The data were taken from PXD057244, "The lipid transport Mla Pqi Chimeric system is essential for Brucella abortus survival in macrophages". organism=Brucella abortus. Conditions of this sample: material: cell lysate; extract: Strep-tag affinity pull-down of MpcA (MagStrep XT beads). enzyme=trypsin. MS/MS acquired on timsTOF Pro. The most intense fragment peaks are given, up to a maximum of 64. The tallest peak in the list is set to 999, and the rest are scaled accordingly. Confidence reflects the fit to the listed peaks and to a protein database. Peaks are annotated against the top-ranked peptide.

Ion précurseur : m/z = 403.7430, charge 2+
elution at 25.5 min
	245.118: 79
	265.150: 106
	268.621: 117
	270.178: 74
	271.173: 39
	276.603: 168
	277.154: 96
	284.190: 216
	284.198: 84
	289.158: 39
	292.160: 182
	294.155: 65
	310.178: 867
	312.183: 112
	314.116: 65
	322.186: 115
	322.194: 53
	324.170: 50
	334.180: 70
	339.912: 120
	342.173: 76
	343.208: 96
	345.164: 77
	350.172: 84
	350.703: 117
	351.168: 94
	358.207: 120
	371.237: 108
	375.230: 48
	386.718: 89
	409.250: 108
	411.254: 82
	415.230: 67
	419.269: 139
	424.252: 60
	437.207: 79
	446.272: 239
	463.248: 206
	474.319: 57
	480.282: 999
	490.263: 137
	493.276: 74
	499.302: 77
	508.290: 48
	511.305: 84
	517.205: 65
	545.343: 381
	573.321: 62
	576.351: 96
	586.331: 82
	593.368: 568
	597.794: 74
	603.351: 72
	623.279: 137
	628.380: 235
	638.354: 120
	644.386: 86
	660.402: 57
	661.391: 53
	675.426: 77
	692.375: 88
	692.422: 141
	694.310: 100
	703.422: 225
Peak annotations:
y2: 310.18
y4: 480.28
y5: 593.37
y6: 692.42
y4-NH3: 463.25
int. IGL: 284.20
Call: NVIGLYK
Confidence: 0.95
Modifications: none
Precursor error: +2.1 ppm
Share of listed intensity explained: 33%
From protein: Pyruvate, phosphate dikinase (ppdK, Q57EM2)
Protein positions: 182-188
Species: Brucella abortus
Residues whose order the peaks leave open: G4-L5, Y6-K7